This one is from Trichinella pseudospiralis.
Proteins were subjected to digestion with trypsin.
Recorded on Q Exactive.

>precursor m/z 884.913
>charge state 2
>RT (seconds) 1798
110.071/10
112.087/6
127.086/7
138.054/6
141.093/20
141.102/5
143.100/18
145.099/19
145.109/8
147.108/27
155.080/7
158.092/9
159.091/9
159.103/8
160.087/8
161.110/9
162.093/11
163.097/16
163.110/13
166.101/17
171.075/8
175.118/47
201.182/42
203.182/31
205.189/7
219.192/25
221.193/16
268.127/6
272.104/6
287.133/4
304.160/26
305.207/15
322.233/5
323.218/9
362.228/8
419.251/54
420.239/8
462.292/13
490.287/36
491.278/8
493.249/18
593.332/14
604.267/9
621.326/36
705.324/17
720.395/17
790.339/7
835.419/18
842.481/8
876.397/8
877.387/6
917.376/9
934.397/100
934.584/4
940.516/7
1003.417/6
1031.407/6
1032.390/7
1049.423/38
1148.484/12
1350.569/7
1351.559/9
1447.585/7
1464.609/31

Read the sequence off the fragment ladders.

Since the precursor at m/z 884.913 has charge 2+, its neutral mass is 1767.811 Da.

y ions in order from the C-terminus, measured from water plus a proton (19.018):
y1 175.118: +156.100 = R
y2 304.160: +129.042 = E
y(n) 604.267: +300.107 = a gap consistent with H + Y, or N + W
y(n) 790.339: +186.072 = W
y(n) 877.387: +87.048 = S
y(n) 934.397: +57.010 = G
y(n) 1049.423: +115.026 = maybe D
y(n) 1148.484: +99.061 = V
y(n) 1350.569: +202.085 = a gap consistent with A + M, or T + T
From the end of the y ladder to the whole peptide (MH+): 418.25 = N with the terminal +304.21

Reading from the N-terminal end, the b series starts at a proton (1.007):
b1 419.251: +418.244 = N with the terminal +304.21
b2 490.287: +71.036 = A
b3 621.326: +131.039 = M
b4 720.395: +99.069 = V
b5 835.419: +115.024 = maybe D

Reading, N- to C-terminus: [+304.2054]-NAMV<gap 115.024>GSW<gap 300.107>ER (unresolved stretches are given as masses).

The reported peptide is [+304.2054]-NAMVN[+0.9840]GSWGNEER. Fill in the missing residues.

The gap of 115.024 is N[+0.9840], calculated 115.027.
The gap of 300.107 is GNE, calculated 300.107.
The whole peptide comes to 1767.815 Da, against 1767.811 measured.

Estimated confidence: high
Peak annotations: 175.12 = y1, 304.16 = y2, 604.27 = y5, 790.34 = y6, 877.39 = y7, 934.40 = y8, 1049.42 = y9, 1148.48 = y10, 1350.57 = y12, 419.25 = b1, 490.29 = b2, 621.33 = b3, 720.40 = b4, 835.42 = b5, 158.09 = y1-NH3, 287.13 = y2-NH3, 917.38 = y8-NH3, 1031.41 = y9-H2O, 1032.39 = y9-NH3, 462.29 = a2, 593.33 = a3, 876.40 = precursor-NH3^2, 112.09 = Imm-R-NH3, 159.09 = Imm-W